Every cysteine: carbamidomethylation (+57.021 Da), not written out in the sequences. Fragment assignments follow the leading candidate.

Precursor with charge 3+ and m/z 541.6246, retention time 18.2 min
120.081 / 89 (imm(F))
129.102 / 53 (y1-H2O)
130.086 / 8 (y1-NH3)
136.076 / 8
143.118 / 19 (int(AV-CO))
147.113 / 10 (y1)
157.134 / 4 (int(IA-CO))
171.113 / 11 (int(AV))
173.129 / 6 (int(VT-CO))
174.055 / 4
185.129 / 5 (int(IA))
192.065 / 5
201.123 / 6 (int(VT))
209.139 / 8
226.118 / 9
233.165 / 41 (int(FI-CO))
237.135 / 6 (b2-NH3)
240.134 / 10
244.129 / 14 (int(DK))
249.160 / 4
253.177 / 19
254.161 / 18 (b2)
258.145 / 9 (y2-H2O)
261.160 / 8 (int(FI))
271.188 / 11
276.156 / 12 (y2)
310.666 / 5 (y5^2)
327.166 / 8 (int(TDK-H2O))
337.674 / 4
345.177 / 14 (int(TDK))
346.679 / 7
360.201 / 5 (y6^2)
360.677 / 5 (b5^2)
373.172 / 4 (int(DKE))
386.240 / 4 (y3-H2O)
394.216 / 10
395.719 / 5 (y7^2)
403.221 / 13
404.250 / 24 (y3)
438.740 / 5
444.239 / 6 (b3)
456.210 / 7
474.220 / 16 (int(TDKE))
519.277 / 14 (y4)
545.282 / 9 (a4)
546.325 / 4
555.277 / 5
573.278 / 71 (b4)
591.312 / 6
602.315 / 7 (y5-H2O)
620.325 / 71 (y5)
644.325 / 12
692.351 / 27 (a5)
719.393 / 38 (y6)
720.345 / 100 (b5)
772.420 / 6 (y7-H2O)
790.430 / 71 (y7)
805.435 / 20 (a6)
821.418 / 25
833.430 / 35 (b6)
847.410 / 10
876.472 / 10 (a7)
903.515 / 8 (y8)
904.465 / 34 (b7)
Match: RPW(kyn)EFIAVTDKEK (probable, 90%)
Mods: oxidation to kynurenine on W3; Calculated mass: 1621.8464 Da; Precursor mass error: +3.4 ppm; Intensity explained: 83%; Bond coverage: 11 of 12; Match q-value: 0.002; From protein: Nitroreductase (Cthe_0579, A3DCY6); Organism: Acetivibrio thermocellus; Measured neutral mass: 1621.852 Da

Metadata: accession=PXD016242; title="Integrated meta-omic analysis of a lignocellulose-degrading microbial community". The sample: organism: SEM1b microbial consortium (Ruminiclostridium thermocellum, Coprothermobacter proteolyticus, Methanothermobacter thermautotrophicus and others); material: cells from culture; medium: spruce cellulose medium; time: 13 h. The protease here was trypsin. The measurements used Q Exactive as the mass spectrometer and HCD for fragmentation.